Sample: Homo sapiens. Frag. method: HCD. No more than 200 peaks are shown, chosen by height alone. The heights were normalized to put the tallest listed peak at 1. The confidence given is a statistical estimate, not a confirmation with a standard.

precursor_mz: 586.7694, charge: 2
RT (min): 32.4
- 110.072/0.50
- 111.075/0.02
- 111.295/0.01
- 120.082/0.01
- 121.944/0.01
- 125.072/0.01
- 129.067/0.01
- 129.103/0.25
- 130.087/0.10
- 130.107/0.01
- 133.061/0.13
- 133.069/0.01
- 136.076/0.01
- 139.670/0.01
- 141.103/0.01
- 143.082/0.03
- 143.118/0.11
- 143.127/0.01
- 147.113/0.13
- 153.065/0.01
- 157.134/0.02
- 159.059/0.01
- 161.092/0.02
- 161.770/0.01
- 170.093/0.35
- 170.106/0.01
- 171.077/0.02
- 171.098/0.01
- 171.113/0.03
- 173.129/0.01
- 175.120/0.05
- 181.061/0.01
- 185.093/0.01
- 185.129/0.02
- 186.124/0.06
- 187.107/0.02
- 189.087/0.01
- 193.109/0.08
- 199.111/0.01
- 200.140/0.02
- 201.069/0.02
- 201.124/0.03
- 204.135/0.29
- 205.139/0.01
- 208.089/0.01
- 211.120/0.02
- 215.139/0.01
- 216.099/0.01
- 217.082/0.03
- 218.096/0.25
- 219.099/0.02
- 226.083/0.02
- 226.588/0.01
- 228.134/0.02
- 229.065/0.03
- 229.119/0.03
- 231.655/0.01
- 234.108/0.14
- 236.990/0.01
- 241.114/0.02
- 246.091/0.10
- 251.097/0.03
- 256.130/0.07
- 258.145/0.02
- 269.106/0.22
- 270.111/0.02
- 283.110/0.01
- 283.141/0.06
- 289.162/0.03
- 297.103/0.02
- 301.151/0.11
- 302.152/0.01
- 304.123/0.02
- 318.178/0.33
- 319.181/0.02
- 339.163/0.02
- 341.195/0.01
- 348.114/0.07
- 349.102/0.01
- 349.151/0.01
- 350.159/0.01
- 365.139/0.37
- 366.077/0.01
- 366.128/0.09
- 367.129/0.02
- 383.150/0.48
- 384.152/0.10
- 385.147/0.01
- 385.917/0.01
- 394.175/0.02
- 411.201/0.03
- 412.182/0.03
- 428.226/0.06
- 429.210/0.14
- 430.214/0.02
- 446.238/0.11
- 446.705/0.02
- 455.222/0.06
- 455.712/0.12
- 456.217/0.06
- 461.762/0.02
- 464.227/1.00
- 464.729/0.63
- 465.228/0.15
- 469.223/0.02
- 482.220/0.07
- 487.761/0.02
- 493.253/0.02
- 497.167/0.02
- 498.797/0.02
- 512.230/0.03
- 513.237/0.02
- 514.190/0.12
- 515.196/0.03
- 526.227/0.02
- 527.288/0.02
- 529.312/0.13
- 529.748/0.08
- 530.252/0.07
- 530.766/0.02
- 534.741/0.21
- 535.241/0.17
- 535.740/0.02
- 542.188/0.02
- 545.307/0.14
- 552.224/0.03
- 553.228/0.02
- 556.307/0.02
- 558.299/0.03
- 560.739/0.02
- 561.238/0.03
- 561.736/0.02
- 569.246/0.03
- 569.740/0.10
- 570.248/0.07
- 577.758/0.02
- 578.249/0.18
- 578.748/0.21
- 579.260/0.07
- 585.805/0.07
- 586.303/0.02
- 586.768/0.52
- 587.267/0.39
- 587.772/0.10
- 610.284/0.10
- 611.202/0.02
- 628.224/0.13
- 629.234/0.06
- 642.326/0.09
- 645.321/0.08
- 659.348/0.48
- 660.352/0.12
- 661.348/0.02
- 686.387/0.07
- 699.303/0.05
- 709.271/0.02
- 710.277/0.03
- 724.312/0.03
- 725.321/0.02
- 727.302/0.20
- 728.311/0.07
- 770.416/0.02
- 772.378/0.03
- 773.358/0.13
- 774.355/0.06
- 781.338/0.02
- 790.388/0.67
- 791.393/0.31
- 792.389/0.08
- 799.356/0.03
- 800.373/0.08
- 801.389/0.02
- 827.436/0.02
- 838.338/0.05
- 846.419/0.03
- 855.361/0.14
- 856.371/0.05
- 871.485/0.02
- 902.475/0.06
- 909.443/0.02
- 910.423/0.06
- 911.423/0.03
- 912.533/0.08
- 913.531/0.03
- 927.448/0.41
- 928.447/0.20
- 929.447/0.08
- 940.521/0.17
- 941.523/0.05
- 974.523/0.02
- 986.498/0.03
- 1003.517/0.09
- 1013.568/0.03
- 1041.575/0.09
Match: NMHMNVQNGK, probability 99%
Molecular formula: C46H77N17O15S2; From protein: Amyloid-beta precursor protein (APP, P05067); Position in protein: 42-51; Order taken from the database: none
Fragment ions: immonium H = 110.07, immonium H iso1 = 111.08, y1-H2O = 129.10, y1-NH3 = 130.09, y1-H2O iso1 = 130.11, y1 = 147.11, y2-H2O = 186.12, y2-NH3 = 187.11, int. VQ-CO = 200.14, y2 = 204.14, y2 iso1 = 205.14, a2 = 218.10, a2 iso1 = 219.10, int. VQ = 228.13, b2-NH3 = 229.07, int. MH-CO = 241.11, b2 = 246.09, int. MH = 269.11, int. MH iso1 = 270.11, y3-NH3 = 301.15, y3-NH3 iso1 = 302.15, y3 = 318.18, y3 iso1 = 319.18, b3-H2O = 365.14, b3-NH3 = 366.13, b3-NH3 iso1 = 367.13, b3 = 383.15, b3 iso1 = 384.15, y4-H2O = 428.23, y4-NH3 = 429.21, y4-NH3 iso1 = 430.21, y4 = 446.24, y8-NH3++ = 455.71, int. NVQN = 456.22, y8++ = 464.23, y8++ iso1 = 464.73, y8++ iso2 = 465.23, int. HMNV = 482.22, b4-NH3 = 497.17, b4 = 514.19, b4 iso1 = 515.20, y9++ = 529.75, y9++ iso1 = 530.25, y5 = 545.31, precursor-H2O++ = 577.76, precursor++ = 586.77, precursor++ iso1 = 587.27, precursor++ iso2 = 587.77, b5-NH3 = 611.20, y6-NH3 = 642.33, y6 = 659.35, y6 iso1 = 660.35, a6 = 699.30, b6-NH3 = 710.28, b6 = 727.30, b6 iso1 = 728.31, y7-NH3 = 773.36, y7-NH3 iso1 = 774.36, y7 = 790.39, y7 iso1 = 791.39, b7-NH3 = 838.34, b7 = 855.36, b7 iso1 = 856.37, y8-NH3 = 910.42, y8-NH3 iso1 = 911.42, y8 = 927.45, y8 iso1 = 928.45, y8 iso2 = 929.45